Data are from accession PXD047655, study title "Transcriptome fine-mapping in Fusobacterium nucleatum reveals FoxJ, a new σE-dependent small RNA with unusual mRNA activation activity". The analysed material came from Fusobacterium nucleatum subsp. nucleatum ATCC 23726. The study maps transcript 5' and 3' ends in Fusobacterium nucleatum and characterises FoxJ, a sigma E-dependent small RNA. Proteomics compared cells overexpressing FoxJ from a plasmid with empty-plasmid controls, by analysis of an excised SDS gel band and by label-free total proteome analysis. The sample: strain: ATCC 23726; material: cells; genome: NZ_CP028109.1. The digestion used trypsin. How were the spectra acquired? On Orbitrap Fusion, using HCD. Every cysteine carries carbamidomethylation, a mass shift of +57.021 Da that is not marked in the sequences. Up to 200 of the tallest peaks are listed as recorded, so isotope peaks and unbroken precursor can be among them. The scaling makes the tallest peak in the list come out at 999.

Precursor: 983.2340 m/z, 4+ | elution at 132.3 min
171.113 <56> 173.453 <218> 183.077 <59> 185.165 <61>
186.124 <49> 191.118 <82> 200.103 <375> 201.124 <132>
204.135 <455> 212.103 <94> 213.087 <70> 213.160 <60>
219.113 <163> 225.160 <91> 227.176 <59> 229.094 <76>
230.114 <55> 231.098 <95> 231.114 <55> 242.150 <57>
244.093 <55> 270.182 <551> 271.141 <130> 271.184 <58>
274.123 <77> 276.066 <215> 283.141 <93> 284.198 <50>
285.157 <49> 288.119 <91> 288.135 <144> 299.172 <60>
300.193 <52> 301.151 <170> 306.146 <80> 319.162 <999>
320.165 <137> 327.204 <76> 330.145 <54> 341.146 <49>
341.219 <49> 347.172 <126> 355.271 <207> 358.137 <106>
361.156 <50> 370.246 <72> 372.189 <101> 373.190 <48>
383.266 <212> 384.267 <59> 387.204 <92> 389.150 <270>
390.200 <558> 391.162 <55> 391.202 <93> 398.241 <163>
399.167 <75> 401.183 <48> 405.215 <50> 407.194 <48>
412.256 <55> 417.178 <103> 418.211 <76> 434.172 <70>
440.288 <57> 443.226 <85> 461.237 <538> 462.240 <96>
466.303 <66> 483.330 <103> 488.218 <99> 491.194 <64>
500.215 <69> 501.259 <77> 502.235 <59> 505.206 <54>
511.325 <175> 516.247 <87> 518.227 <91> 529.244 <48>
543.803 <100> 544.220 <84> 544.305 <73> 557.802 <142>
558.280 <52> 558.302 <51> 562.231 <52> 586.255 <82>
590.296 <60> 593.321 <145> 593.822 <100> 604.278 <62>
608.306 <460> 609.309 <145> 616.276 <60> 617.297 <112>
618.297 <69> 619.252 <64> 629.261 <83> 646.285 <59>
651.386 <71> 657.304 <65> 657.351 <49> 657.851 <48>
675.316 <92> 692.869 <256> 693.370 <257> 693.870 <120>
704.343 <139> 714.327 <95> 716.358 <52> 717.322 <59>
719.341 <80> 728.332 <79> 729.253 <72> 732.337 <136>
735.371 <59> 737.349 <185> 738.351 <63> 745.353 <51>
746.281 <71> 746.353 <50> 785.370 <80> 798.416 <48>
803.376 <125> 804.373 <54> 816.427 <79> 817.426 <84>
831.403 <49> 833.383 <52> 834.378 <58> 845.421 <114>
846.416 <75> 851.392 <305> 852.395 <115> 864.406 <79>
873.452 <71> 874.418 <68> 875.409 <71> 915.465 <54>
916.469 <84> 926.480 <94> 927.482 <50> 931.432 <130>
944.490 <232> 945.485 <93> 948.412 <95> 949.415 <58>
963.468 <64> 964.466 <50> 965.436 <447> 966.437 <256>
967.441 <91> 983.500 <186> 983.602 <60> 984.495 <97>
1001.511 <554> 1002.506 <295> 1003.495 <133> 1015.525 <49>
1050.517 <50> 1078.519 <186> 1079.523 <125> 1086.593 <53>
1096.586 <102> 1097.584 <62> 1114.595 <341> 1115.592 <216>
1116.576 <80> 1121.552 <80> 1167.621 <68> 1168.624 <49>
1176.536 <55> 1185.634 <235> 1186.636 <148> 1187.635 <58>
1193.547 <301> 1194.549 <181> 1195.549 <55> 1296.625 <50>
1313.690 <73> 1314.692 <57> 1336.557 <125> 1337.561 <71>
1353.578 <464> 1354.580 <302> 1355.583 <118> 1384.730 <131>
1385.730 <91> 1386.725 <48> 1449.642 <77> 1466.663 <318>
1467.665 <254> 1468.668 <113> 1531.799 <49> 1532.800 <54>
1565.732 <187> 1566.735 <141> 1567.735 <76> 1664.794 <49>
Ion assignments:
* 204.135 = y2
* 319.162 = y3
* 390.200 = y4
* 461.237 = y5
* 608.306 = y6
* 737.349 = y7
* 851.392 = y8
* 965.436 = y9
* 1078.519 = y10
* 1193.547 = y11
* 1353.578 = y12
* 1466.663 = y13
* 1565.732 = y14
* 1664.794 = y15
* 270.182 = b3
* 383.266 = b4
* 440.288 = b5
* 511.325 = b6
* 816.427 = b9
* 873.452 = b10
* 944.490 = b11
* 1001.511 = b12
* 1114.595 = b13
* 1185.634 = b14
* 1313.690 = b15
* 1384.730 = b16
* 1531.799 = b17
* 186.124 = y2-18
* 301.151 = y3-18
* 372.189 = y4-18
* 719.341 = y7-18
* 833.383 = y8-18
* 948.412 = y9-17
* 1336.557 = y12-17
* 1449.642 = y13-17
* 874.418 = y16-18^2
* 651.386 = b8-18
* 798.416 = b9-18
* 926.480 = b11-18
* 1096.586 = b13-18
* 1167.621 = b14-18
* 355.271 = a4
* 483.330 = a6
* 171.113 = GI internal
* 185.165 = VL-28 internal
* 191.118 = AF-28 internal
* 200.103 = AQ internal
* 201.124 = TV internal
* 212.103 = QT-18 internal
* 213.087 = TE-18 internal
* 213.160 = VL internal
* 219.113 = AF internal
* 227.176 = II internal
* 229.094 = NN internal
* 230.114 = QT internal
* 231.098 = TE internal
* 242.150 = IGA internal
* 244.093 = NE internal
* 271.141 = AQA internal
* 274.123 = LC internal
* 276.066 = CD internal
* 284.198 = GII internal
* 288.119 = TEG internal
* 288.135 = GFT-18 internal
* 299.172 = IGAG internal
* 300.193 = TVV internal
* 306.146 = GFT internal
* 341.219 = GIIG internal
* 347.172 = QAF internal
* 358.137 = NNE internal
* 373.190 = VLC internal
* 389.150 = LCD internal
* 391.162 = NEF internal
* 405.215 = GFTV internal
* 418.211 = AQAF internal
* 488.218 = VLCD internal
* 502.235 = LCDI internal
* 505.206 = NNEF internal
* 271.184 = b3 isotope
* 320.165 = y3 isotope
* 384.267 = b4 isotope
* 391.202 = y4 isotope
* 462.240 = y5 isotope
* 609.309 = y6 isotope
* 738.351 = y7 isotope
* 852.395 = y8 isotope
* 927.482 = b11-18 isotope
* 945.485 = b11 isotope
* 949.415 = y9-17 isotope
* 966.437 = y9 isotope
* 967.441 = y9 2nd isotope
* 1079.523 = y10 isotope
* 1097.584 = b13-18 isotope
* 1115.592 = b13 isotope
* 1168.624 = b14-18 isotope
* 1186.636 = b14 isotope
* 1187.635 = b14 2nd isotope
* 1194.549 = y11 isotope
* 1195.549 = y11 2nd isotope
* 1314.692 = b15 isotope
* 1337.561 = y12-17 isotope
* 1354.580 = y12 isotope
* 1355.583 = y12 2nd isotope
* 1385.730 = b16 isotope
* 1386.725 = b16 2nd isotope
* 1467.665 = y13 isotope
* 1468.668 = y13 2nd isotope
* 1532.800 = b17 isotope
* 1566.735 = y14 isotope
* 1567.735 = y14 2nd isotope
Shortlist:
  VGIIGAGTM(+15.99)GAGIAQAFAQTEGFTVVLCDINNEFAAN(+0.98)GK (firm, 99%)
Formula: C171H269N45O57S2; Calculated mass: 3928.8975 Da; Precursor mass error: +2.4 ppm; Share of listed intensity explained: 68%; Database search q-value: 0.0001; Protein match: 3-hydroxyacyl-CoA dehydrogenase, NAD binding domain protein (hbd, D5RAC0); Species: Fusobacterium nucleatum; Neutral mass: 3928.907 Da